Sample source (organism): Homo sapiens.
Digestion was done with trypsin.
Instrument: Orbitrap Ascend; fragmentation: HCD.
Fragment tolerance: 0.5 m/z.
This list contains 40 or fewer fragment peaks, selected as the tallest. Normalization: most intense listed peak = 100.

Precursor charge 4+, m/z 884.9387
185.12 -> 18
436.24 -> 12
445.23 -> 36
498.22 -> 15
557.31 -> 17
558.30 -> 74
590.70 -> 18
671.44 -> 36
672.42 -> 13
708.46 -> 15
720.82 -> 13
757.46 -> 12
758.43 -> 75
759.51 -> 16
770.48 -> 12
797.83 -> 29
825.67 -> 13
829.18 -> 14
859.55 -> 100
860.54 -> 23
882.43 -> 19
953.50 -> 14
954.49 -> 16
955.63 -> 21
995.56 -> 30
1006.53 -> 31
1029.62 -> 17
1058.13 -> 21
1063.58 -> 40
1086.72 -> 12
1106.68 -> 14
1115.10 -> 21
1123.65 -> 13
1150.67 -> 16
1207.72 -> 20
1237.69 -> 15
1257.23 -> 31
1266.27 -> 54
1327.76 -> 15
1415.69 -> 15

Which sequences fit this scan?
K(+8.01)LADQC(+57.02)TGLQGFLVFHSFGGGTGSGFTSLLMER(+10.01)
Est. probability: 99%

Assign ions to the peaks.
859.55 [y7+]; 758.43 [y6+]; 558.30 [y4+]; 1266.27 [b25++]; 1063.58 [y9+]; 671.44 [y5+]; 445.23 [y3+]; 1257.23 [b25-H2O++]; 1006.53 [y8+]; 995.56 [b9+]; 860.54 [y7+ iso1]; 1058.13 [b19++]; 1115.10 [b21++]; 1207.72 [y11+ or y23++]; 882.43 [b8+]; 590.70 [b11++]; 185.12 [y1+]; 1029.62 [b18++]; 759.51 [y6+ iso1]; 1150.67 [y10+]; 1237.69 [b24++]; 1327.76 [b12+]; 498.22 [b9++]; 672.42 [y5+ iso1]; 720.82 [b13++]; 825.67 [b24+++]; 1123.65 [b10+]; 436.24 [b4+]; 1086.72 [b20++]; 770.48 [b14++]